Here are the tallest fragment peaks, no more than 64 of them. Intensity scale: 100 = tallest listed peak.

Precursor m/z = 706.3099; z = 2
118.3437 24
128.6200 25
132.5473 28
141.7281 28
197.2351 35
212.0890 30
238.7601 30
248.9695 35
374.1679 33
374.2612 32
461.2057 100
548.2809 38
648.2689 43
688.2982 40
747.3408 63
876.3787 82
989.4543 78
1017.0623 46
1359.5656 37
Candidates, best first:
- TSSM[Oxidation]LEVDDEGGR - 0.90
Mods: oxidation on M4
Chemical formula: C54H90N16O26S
Mass error: +8.5 ppm
Matched intensity: 36%
Cleavages seen: 4 of 12
Organism: Homo sapiens
Neutral mass: 1410.605 Da
Annotation: y6 at 648.2689, y7 at 747.3408, y7^2 at 374.1679, y8 at 876.3787, y9 at 989.4543

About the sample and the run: The sample is from Homo sapiens. Recorded for this sample: strain: RKO; material: cell lysate; health: colorectal cancer; treatment: glyceraldehyde 3-phosphate. Digestion was done with trypsin. Instrument: Orbitrap Fusion Lumos; fragmentation: HCD.